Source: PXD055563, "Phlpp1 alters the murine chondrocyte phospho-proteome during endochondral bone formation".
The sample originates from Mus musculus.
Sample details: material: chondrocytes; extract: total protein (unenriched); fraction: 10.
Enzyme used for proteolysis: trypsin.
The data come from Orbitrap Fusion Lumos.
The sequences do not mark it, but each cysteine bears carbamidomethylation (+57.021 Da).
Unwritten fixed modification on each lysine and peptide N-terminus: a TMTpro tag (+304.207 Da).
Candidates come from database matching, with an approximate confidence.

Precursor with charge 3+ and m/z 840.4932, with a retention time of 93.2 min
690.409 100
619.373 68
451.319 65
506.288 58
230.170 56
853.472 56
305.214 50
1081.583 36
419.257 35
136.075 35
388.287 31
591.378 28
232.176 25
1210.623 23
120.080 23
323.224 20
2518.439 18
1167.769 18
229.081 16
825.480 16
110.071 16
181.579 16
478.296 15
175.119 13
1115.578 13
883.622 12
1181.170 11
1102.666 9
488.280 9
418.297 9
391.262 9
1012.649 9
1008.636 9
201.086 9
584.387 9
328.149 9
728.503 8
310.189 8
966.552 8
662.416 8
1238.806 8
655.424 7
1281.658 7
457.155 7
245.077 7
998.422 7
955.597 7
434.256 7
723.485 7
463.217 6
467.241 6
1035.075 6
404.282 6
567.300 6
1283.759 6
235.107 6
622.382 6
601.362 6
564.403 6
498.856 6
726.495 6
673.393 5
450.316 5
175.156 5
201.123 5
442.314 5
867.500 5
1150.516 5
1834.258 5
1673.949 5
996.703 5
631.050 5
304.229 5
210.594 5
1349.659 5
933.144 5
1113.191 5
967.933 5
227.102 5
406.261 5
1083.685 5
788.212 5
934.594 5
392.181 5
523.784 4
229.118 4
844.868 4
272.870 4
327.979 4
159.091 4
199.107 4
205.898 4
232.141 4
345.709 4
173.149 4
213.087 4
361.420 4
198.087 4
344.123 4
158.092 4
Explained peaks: 451.319 (y1), 883.622 (y2), 442.314 (y2 2+), 996.703 (y3), 498.856 (y3 2+), 1167.769 (y5), 584.387 (y5 2+), 1238.806 (y6), 655.424 (y7 2+), 419.257 (b1), 506.288 (b2), 619.373 (b3), 690.409 (b4), 853.472 (b5), 966.552 (b6), 1081.583 (b7), 1210.623 (b8), 1281.658 (b9), 1035.075 (b14 2+), 825.480 (y10-NH3 2+), 488.280 (b2-H2O), 601.362 (b3-H2O), 391.262 (a1), 478.296 (a2), 591.378 (a3), 662.416 (a4), 201.086 (int EA), 201.123 (int SI), 229.118 (int LD), 235.107 (int AY), 245.077 (int DE), 392.181 (int YLD), 463.217 (int AYLD), 136.075 (imm Y), 305.214 (cleaved tag)
Peptide candidates: {"NSIAYLDEAAGNLKK": 0.99}
Calculated mass: 2518.4577 Da
Observed mass: 2518.458 Da
Residues whose order the peaks leave open: G11-N12